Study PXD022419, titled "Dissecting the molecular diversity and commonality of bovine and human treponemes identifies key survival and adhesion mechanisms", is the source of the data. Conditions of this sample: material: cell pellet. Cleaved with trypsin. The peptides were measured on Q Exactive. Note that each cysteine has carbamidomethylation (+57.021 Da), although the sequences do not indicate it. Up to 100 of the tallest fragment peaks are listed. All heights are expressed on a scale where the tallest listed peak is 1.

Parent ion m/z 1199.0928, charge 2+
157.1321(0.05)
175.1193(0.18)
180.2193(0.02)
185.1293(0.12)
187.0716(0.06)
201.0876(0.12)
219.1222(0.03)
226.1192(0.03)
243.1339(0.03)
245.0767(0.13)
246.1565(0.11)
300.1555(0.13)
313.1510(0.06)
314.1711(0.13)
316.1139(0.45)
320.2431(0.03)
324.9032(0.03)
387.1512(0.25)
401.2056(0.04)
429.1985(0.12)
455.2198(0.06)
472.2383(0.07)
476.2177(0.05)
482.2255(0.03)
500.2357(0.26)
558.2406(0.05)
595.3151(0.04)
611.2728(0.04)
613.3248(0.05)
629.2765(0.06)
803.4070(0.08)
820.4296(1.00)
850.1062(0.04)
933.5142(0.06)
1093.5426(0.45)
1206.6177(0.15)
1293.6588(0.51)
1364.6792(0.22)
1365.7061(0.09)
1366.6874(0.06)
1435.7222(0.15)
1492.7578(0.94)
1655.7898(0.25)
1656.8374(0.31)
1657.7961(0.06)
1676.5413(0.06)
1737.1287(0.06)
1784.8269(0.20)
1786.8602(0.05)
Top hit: LADEAIEYGAASICIPQSYVAR (confidence 99%)
Chemical formula: C105H165N27O35S | Precursor mass error: +1.2 ppm | Cleavages seen: 16 of 21 | Residues the ladder does not order: L1-A2, E7-Y8, P16-Q17, S18-V20
Identified fragments: 175.1193 = y1; 246.1565 = y2; 595.3151 = y5; 820.4296 = y7; 933.5142 = y8; 1093.5426 = y9; 1206.6177 = y10; 1293.6588 = y11; 1364.6792 = y12; 1435.7222 = y13; 1492.7578 = y14; 185.1293 = b2; 300.1555 = b3; 429.1985 = b4; 500.2357 = b5; 613.3248 = b6; 803.4070 = y7-17; 482.2255 = b5-18; 1784.8269 = b17-18; 157.1321 = a2; 401.2056 = a4; 472.2383 = a5; 187.0716 = internal AD; 201.0876 = internal EA; 226.1192 = internal PQ; 243.1339 = internal IE; 245.0767 = internal DE; 313.1510 = internal PQS; 314.1711 = internal EAI; 316.1139 = internal ADE; 387.1512 = internal ADEA